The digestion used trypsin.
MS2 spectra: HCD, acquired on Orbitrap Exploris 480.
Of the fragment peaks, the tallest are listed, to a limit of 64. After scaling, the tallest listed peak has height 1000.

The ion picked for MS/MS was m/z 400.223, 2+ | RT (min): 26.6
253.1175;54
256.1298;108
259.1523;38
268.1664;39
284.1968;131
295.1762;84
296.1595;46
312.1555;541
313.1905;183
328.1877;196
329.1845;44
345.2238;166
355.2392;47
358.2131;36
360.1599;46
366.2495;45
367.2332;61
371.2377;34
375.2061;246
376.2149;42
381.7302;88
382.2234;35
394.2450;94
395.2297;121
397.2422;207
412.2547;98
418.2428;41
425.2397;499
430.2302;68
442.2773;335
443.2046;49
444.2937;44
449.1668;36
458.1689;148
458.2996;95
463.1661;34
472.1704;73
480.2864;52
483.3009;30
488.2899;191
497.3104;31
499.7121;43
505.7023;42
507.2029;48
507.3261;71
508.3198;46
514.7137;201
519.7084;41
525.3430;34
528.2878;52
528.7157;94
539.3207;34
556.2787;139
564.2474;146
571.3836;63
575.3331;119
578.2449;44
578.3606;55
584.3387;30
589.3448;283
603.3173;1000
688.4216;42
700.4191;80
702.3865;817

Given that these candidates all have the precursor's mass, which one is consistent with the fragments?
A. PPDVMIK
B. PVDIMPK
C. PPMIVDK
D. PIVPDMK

Option B, PVDIMPK. How many b and y ions does each candidate match? 1 for A, 7 for B, 1 for C and 1 for D.

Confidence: 95%
Peaks accounted for:
b3+	312.1555
internal VDI	328.1877
internal DIM	360.1599
y3+	375.2061
a4+	397.2422
b4+	425.2397
y4+	488.2899
a5+	528.2878
b5+	556.2787
y5+	603.3173
y6+	702.3865